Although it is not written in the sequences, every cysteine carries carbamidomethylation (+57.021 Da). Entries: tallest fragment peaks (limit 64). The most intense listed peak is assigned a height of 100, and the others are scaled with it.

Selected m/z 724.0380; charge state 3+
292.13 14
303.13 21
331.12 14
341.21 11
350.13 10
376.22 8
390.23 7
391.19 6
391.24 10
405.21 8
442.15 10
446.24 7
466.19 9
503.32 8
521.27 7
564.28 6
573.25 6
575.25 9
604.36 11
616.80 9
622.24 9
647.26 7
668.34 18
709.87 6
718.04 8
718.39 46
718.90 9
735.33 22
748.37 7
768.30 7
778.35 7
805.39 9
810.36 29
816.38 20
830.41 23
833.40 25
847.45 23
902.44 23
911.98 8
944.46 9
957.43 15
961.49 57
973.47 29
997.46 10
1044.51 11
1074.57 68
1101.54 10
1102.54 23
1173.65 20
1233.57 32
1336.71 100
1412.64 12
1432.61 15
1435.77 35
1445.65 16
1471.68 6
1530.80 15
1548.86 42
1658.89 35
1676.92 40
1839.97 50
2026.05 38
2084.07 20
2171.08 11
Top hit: SGGEYQLVYVLNQDTIKDK, probability 0.99
PTMs: none
Molecular formula: C96H152N24O33
Bonds covered: 13 of 18
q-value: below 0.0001
Observed mass: 2169.092 Da
Peaks accounted for: 292.13 [internal-YQ], 331.12 [b4], 390.23 [y3], 405.21 [internal-YQL], 503.32 [y4], 604.36 [y5], 622.24 [b6], 709.87 [y12-17(2+)], 718.04 [p-18(3+)], 718.39 [y12(2+)], 735.33 [b7], 816.38 [b8-18], 830.41 [y7-17], 847.45 [y7], 911.98 [y15-17(2+)], 944.46 [y8-17], 961.49 [y8], 997.46 [b9], 1074.57 [y9], 1173.65 [y10], 1336.71 [y11], 1435.77 [y12], 1548.86 [y13], 1658.89 [y14-18], 1676.92 [y14], 1839.97 [y15], 2026.05 [y17]

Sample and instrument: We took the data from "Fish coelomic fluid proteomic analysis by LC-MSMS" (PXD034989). The peptides result from digestion with trypsin. Note that the instrument was timsTOF Pro.